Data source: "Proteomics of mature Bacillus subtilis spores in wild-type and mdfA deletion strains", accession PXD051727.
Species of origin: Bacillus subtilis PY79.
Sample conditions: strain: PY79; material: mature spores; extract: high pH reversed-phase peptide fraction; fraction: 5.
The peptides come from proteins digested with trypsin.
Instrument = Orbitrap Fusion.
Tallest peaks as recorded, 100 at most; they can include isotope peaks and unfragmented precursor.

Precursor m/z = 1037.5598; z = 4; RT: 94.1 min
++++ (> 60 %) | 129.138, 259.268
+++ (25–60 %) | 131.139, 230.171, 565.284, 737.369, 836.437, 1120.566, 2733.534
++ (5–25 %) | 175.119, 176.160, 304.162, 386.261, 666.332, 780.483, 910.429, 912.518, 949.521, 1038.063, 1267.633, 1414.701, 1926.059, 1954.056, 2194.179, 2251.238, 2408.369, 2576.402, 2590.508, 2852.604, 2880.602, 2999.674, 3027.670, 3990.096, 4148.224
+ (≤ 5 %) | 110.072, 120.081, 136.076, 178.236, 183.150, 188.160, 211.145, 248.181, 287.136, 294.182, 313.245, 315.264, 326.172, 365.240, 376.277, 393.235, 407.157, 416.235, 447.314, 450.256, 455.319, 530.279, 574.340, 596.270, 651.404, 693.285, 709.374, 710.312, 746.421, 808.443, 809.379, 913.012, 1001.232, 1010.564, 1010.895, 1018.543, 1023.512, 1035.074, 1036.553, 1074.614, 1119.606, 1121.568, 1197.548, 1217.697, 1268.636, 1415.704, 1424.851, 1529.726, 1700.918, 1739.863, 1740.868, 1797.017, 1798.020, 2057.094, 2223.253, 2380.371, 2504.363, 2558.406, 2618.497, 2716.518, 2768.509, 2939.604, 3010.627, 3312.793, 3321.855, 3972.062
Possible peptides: {"[TMT6plex]-YGDTAVLSTATASK[TMT6plex]EPK[TMT6plex]PLDFFPLTVNYEER": 0.99}
Chemical formula: C181[13C]12H299N40[15N]3O57
Monoisotopic mass: 4146.2134 Da
Bond coverage: 22 of 30
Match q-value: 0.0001
Organism: Bacillus subtilis
Precursor neutral mass: 4146.210 Da
Residues the ladder does not order: S8-T9, T11-E15, P16-K17, P18-L19, Y28-E29
Ions assigned: 120.081 (imm F), 129.138 (reporter), 131.139 (reporter), 136.076 (imm Y), 175.119 (y1), 183.150 (int PL-CO), 211.145 (int PL), 230.171 (intact tag), 287.136 (y2-NH3), 304.162 (y2), 326.172 (int PLD), 365.240 (a1), 393.235 (b1), 407.157 (int NYE), 450.256 (b2), 455.319 (int PK[TMT6plex]), 565.284 (b3), 574.340 (int SK[TMT6plex]E), 596.270 (y4), 666.332 (b4), 693.285 (y5-NH3), 709.374 (a5), 710.312 (y5), 737.369 (b5), 780.483 (int PK[TMT6plex]PLD), 808.443 (a6), 809.379 (y6), 836.437 (b6), 910.429 (y7), 949.521 (b7), 1018.543 (b8-H2O), 1023.512 (y8), 1120.566 (y9), 1121.568 (y9 iso1), 1267.633 (y10), 1268.636 (y10 iso1), 1414.701 (y11), 1415.704 (y11 iso1), 1529.726 (y12), 1739.863 (y14), 1740.868 (y14 iso1), 1926.059 (a15), 1954.056 (b15), 2194.179 (y16), 2380.371 (a17), 2408.369 (b17), 2590.508 (a19), 2618.497 (b19), 2716.518 (b20-NH3), 2733.534 (b20), 2852.604 (a21), 2880.602 (b21), 2939.604 (y21), 2999.674 (a22), 3010.627 (y22), 3027.670 (b22), 3321.855 (b25-NH3)